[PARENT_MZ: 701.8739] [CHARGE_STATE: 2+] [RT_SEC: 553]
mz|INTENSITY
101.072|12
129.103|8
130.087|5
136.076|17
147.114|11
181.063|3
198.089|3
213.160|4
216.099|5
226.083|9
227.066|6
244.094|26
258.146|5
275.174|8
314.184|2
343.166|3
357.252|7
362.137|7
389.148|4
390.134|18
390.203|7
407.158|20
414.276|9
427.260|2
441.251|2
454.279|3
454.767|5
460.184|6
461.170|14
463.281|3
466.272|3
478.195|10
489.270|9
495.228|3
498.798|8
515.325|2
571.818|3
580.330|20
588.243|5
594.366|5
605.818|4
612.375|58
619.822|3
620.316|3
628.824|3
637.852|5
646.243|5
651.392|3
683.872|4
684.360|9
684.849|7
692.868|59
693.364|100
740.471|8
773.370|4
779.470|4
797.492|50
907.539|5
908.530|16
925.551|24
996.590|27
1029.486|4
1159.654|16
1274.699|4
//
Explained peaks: {"147.114": "y1", "357.252": "y3", "414.276": "y4", "515.325": "y5", "612.375": "y6", "740.471": "y7", "797.492": "y8", "925.551": "y9", "463.281": "y9^2", "996.590": "y10", "498.798": "y10^2", "1159.654": "y11", "580.330": "y11^2", "244.094": "b2", "407.158": "b3", "478.195": "b4", "628.824": "b12^2", "129.103": "y1-H2O", "130.087": "y1-NH3", "594.366": "y6-H2O", "907.539": "y9-H2O", "908.530": "y9-NH3", "454.767": "y9-NH3^2", "571.818": "y11-NH3^2", "226.083": "b2-H2O", "227.066": "b2-NH3", "389.148": "b3-H2O", "390.134": "b3-NH3", "460.184": "b4-H2O", "461.170": "b4-NH3", "588.243": "b5-H2O", "619.822": "b12-H2O^2", "101.072": "a1", "216.099": "a2", "692.868": "precursor-H2O^2", "693.364": "precursor-NH3^2", "314.184": "QGK internal", "466.272": "PTGPL internal", "136.076": "imm Y"}
Possible sequences:
  QDYAQGKPTGPLK	99%
Chemical formula: C62H99N17O20
Monoisotopic mass: 1401.7252 Da
Explained intensity: 84%
Backbone bonds with an ion: 10 of 12
Protein match: DNA gyrase subunit B (gyrB, A0A8S0WL58)
Residues: 183-195
Taxon: Acididesulfobacillus acetoxydans
Measured neutral mass: 1401.733 Da
Residues the ladder does not order: Q1-D2, P11-L12

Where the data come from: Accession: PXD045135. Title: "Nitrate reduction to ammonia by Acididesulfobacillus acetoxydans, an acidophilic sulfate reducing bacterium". The sample originates from Acididesulfobacillus acetoxydans. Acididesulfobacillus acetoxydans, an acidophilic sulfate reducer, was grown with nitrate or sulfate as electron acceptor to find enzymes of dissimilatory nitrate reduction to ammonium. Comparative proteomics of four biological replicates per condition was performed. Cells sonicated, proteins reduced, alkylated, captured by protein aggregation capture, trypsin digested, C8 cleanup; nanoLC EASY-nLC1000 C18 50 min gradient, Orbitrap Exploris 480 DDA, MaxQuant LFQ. Sample details: strain: DSM 29876; material: cells; medium: anoxic basal medium with glycerol and yeast extract; time: mid-exponential phase; treatment: nitrate as electron acceptor (20 mM nitrate). The protease used was trypsin. Acquired on Orbitrap Exploris 480 with HCD.